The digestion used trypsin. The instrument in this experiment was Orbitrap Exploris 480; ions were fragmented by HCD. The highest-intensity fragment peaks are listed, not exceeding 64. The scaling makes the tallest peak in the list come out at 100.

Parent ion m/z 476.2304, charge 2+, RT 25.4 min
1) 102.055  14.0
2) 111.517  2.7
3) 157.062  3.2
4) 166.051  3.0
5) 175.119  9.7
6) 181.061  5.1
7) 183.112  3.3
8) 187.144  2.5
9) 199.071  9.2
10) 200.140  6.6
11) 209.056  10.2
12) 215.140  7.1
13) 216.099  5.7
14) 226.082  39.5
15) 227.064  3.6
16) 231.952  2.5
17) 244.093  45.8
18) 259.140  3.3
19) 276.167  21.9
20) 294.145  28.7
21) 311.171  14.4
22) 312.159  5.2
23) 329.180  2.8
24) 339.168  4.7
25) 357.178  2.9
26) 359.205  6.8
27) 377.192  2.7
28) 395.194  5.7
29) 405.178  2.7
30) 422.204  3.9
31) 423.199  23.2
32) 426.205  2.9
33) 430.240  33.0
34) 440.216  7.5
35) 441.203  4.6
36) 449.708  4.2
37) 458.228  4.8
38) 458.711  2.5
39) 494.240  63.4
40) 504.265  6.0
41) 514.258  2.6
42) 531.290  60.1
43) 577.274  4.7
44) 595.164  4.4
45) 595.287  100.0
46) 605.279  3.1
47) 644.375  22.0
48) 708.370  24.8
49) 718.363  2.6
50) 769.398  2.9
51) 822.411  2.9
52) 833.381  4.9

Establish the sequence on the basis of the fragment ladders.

For the precursor at m/z 476.2304 in charge state 2+, the neutral mass is 950.446 Da.

We read the y series from the C-terminus, starting from water plus a proton (19.018):
y1 175.119: +156.101 = R
y2 276.167: +101.048 = T
y3 423.199: +147.032 = M(+15.99)
y4 494.240: +71.041 = A
y5 595.287: +101.047 = T
y6 708.370: +113.083 = L/I
y7 822.411: +114.041 = N
Subtracting the last y ion from MH+: 129.04 = E

b ladder (N-terminus first), start = proton (1.007):
b2 244.093: +243.086 = perhaps D + Q, or E + N, or G + W (order unknown)
b3 357.178: +113.085 = L/I
b4 458.228: +101.050 = T

With a calculated mass of 950.449 Da, ENITAM(+15.99)TR is the matched peptide. The mass differences alone cannot distinguish L from I.

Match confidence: 0.99
Peak labels: 102.06 [a1], 175.12 [y1], 187.14 [int. IT-CO], 215.14 [int. IT], 216.10 [a2], 226.08 [b2-H2O], 227.06 [b2-NH3], 244.09 [b2], 259.14 [y2-NH3], 276.17 [y2], 329.18 [a3], 339.17 [b3-H2O], 357.18 [b3], 359.21 [y3-CH4SO], 423.20 [y3], 430.24 [y4-CH4SO], 440.22 [b4-H2O], 441.20 [b4-NH3], 458.23 [b4], 494.24 [y4], 531.29 [y5-CH4SO], 577.27 [y5-H2O], 595.29 [y5], 644.38 [y6-CH4SO], 708.37 [y6], 822.41 [y7]